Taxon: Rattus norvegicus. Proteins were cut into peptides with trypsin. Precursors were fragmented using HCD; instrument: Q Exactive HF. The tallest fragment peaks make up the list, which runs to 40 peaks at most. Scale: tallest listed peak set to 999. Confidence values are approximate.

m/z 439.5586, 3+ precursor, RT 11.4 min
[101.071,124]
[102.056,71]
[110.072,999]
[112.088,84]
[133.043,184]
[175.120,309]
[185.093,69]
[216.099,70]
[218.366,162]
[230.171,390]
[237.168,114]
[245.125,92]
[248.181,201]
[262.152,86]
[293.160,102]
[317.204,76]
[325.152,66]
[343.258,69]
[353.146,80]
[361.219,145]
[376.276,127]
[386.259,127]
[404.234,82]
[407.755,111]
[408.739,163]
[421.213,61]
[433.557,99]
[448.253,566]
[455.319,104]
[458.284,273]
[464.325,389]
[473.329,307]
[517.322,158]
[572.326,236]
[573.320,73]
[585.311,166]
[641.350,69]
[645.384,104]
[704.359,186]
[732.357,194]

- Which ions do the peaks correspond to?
  175.12 (y1) | 262.15 (y2) | 361.22 (y3) | 448.25 (y4) | 585.31 (y5) | 293.16 (y5²⁺) | 343.26 (b1) | 458.28 (b2) | 572.33 (b3) | 732.36 (b4) | 245.13 (y2-NH3) | 704.36 (a4) | 433.56 (prec-H2O³⁺) | 110.07 (H immonium) | 112.09 (R-NH3 immonium) | 133.04 (C(cam) immonium) | 230.17 (intact tag)

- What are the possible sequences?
  [TMT6plex]-LDNC[Carbamidomethyl]HSVSR 99%

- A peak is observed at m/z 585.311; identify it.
  The peak at m/z 585.311 is y5: the last 5 residues (HSVSR), charge 1+.

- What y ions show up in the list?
  y1, y2, y3, y4 and y5.